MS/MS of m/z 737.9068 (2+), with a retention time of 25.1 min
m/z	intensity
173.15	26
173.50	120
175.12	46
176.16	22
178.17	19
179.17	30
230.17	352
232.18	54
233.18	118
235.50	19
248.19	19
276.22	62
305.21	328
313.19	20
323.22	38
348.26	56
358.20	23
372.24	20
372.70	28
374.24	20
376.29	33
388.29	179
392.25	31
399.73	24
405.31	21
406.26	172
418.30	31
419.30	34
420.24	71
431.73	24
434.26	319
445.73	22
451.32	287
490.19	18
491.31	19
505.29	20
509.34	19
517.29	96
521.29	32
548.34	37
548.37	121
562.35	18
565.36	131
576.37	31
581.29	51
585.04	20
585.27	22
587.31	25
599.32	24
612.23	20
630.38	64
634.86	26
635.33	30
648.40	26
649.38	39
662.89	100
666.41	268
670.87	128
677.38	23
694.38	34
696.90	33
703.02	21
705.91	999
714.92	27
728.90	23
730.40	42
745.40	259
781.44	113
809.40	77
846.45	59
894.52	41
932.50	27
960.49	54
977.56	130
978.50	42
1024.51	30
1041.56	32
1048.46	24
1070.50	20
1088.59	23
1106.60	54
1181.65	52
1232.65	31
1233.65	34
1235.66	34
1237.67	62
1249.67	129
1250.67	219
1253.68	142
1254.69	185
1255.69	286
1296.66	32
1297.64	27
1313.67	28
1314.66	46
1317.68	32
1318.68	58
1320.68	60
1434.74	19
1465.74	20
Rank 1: [TMTpro]-EM[Oxidation]LDTNK[TMTpro]
ID confidence: high
PTMs: a TMTpro tag on the N-terminus, oxidation on M2 and a TMTpro tag on K7
Matched intensity: 47%
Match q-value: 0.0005
Order not fixed by the main ion series: none
Matched peaks: 305.21 = intact tag; 406.26 = a1; 434.26 = b1; 451.32 = y1; 517.29 = b2-CH4SO; 548.34 = y2-NH3; 565.36 = y2; 581.29 = b2; 630.38 = b3-CH4SO; 648.40 = y3-H2O; 649.38 = y3-NH3; 666.41 = y3; 694.38 = b3; 705.91 = precursor-CH4SO²⁺; 728.90 = precursor-H2O²⁺; 745.40 = b4-CH4SO; 781.44 = y4; 809.40 = b4; 846.45 = b5-CH4SO; 894.52 = y5; 960.49 = b6-CH4SO; 977.56 = y6-CH4SO; 1041.56 = y6

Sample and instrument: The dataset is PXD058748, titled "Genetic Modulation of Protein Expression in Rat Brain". Species sampled: Rattus norvegicus. Sample details: material: whole brain. The proteins were cleaved with trypsin. The instrument in this experiment was Orbitrap Fusion; ions were fragmented by HCD.